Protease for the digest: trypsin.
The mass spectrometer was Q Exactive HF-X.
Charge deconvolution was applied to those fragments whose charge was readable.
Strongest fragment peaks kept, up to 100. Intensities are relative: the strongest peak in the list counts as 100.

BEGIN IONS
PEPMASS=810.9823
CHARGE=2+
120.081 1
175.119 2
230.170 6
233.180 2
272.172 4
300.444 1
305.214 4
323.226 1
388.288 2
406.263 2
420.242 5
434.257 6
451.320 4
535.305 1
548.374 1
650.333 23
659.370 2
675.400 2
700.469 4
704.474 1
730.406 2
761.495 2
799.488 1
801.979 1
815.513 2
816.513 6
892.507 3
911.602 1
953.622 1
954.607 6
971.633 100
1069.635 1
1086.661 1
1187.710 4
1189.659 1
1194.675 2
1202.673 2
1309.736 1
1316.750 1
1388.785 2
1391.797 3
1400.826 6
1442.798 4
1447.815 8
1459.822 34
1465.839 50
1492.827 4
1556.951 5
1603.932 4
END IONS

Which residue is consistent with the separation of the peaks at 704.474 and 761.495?
The two peaks differ by 57.021; this matches glycine (G), residue mass 57.021.

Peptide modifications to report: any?
Affirmative: a TMTpro tag on the N-terminus and a TMTpro tag on K7.

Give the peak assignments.
175.119 [y1+], 272.172 [y2+], 704.474 [y3+], 761.495 [y4+], 971.633 [y6+], 1086.661 [y7+], 1187.710 [y8+], 434.257 [b1+], 535.305 [b2+], 650.333 [b3+], 675.400 [b7++], 954.607 [y6-NH3+], 1069.635 [y7-NH3+], 406.263 [a1+], 801.979 [parent-H2O++], 700.469 [PLGK[+304.2071] internal], 305.214 [intact tag]

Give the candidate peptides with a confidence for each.
[+304.2071]-ETDPLGK[+304.2071]PR - confident, 99%

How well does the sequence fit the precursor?
The deviation from the calculated m/z of 810.9819 is +0.5 ppm.

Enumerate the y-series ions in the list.
y1, y2, y3, y4, y6, y7 and y8.